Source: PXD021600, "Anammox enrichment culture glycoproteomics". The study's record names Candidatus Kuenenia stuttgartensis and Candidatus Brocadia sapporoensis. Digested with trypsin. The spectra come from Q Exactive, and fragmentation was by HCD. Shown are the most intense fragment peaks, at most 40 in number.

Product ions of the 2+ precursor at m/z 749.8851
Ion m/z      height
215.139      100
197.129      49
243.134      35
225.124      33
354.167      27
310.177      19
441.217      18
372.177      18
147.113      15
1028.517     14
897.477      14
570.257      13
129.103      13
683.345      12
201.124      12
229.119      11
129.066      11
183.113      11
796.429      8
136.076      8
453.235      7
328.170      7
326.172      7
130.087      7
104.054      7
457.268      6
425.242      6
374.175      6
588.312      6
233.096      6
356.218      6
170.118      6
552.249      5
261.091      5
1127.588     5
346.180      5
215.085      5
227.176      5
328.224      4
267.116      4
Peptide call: EIEVMTLLEMYK - 99%
Chemical formula: C67H111N13O21S2 | Monoisotopic mass: 1497.7459 Da | Error: +6.5 ppm | Matched intensity: 82% | Backbone bonds with an ion: 10 of 11 | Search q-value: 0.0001 | Observed mass: 1497.756 Da | Order taken from the database: E1-I2
Peak identities:
mz,ion
104.054,imm. M
129.103,y1-H2O
130.087,y1-NH3
136.076,imm. Y
147.113,y1
201.124,internal EV-CO
215.085,internal MT-H2O
215.139,a2
225.124,b2-H2O
227.176,internal LL
229.119,internal EV
233.096,internal MT
243.134,b2
261.091,internal EM
310.177,y2
328.170,internal MTL-H2O
328.224,internal TLL
346.180,internal MTL
354.167,b3-H2O
356.218,internal LLE
372.177,b3
374.175,internal LEM
441.217,y3
453.235,b4-H2O
457.268,internal TLLE
552.249,y4-H2O
570.257,y4
683.345,y5
796.429,y6
897.477,y7
1028.517,y8
1127.588,y9